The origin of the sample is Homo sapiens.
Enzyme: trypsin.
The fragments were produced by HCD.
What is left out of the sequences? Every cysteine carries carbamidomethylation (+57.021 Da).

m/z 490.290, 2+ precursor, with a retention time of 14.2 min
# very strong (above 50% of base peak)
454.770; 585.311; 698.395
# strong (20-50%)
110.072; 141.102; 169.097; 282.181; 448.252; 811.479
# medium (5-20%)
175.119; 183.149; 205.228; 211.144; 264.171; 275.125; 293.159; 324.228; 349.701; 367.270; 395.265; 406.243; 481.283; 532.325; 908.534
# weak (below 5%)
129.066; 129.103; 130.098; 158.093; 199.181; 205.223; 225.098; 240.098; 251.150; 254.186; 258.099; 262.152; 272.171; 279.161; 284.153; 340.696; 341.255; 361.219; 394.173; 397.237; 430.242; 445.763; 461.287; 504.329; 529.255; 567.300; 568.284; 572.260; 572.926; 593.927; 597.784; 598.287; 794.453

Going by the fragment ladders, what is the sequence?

In neutral form, the 2+ precursor at m/z 490.290 has a mass of 978.565 Da.

The y series is read from the C-terminus and starts from water plus a proton (19.018):
y1 175.119: +156.101 = R
y2 262.152: +87.033 = S
y3 361.219: +99.067 = V
y4 448.252: +87.033 = S
y5 585.311: +137.059 = H
y6 698.395: +113.084 = L/I
y7 811.479: +113.084 = L/I
y8 908.534: +97.055 = P
The last y ion falls 71.04 short of MH+, which corresponds to A

Starting from a proton (1.007), the b series reads from the N-terminus:
b2 169.097: +168.090 = a gap that may be A + P (this step gives no order)
b3 282.181: +113.084 = L/I
b4 395.265: +113.084 = L/I
b5 532.325: +137.060 = H

The matching sequence is APLLHSVSR, which has a calculated mass of 978.561 Da. These steps cannot tell L from I.

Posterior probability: 99%
Ions assigned:
110.072  imm H
141.102  a2
158.093  y1-NH3
169.097  b2
175.119  y1
183.149  int. PL-CO
211.144  int. PL
225.098  int. HS
251.150  int. LH
254.186  a3
262.152  y2
264.171  b3-H2O
282.181  b3
284.153  y5-H2O 2+
293.159  y5 2+
324.228  int. PLL
340.696  y6-H2O 2+
349.701  y6 2+
361.219  y3
367.270  a4
395.265  b4
397.237  y7-H2O 2+
406.243  y7 2+
430.242  y4-H2O
445.763  y8-H2O 2+
448.252  y4
454.770  y8 2+
461.287  int. PLLH
481.283  p-H2O 2+
504.329  a5
532.325  b5
567.300  y5-H2O
568.284  y5-NH3
585.311  y5
698.395  y6
794.453  y7-NH3
811.479  y7
908.534  y8